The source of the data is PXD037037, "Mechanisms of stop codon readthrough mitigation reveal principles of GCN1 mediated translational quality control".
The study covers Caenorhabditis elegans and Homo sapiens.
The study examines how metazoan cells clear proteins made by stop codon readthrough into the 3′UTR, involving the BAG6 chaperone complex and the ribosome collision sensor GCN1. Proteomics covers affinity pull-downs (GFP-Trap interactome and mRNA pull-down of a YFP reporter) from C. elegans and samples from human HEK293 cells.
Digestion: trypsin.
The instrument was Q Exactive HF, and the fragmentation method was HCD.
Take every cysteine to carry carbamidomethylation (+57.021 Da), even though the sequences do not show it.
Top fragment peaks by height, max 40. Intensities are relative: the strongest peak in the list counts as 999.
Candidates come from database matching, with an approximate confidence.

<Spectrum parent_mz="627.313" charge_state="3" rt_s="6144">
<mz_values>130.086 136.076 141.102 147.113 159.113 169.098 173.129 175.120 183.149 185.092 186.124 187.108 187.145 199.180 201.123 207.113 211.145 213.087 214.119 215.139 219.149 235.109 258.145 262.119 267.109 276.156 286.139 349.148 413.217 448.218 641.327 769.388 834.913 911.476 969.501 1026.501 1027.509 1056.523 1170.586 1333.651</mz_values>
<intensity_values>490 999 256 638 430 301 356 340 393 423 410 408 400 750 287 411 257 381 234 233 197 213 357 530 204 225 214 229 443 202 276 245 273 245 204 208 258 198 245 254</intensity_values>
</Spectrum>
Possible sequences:
1. VSFNVYNSSLQDIHEK (99%)
Chemical formula: C83H126N22O28; Matched intensity: 63%; Backbone bonds with an ion: 11 of 15; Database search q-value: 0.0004; Measured neutral mass: 1878.917 Da
Interpreted peaks: 147.113: y1; 276.156: y2; 413.217: y3; 207.113: y3++; 641.327: y5; 769.388: y6; 969.501: y8; 1056.523: y9; 1170.586: y10; 1333.651: y11; 187.108: b2; 448.218: b4; 130.086: y1-NH3; 258.145: y2-H2O; 169.098: b2-H2O; 159.113: a2; 173.129: internal-SL-CO; 186.124: internal-NV-CO; 201.123: internal-SL; 214.119: internal-NV; 235.109: internal-SF; 262.119: internal-FN; 267.109: internal-HE; 136.076: imm(Y)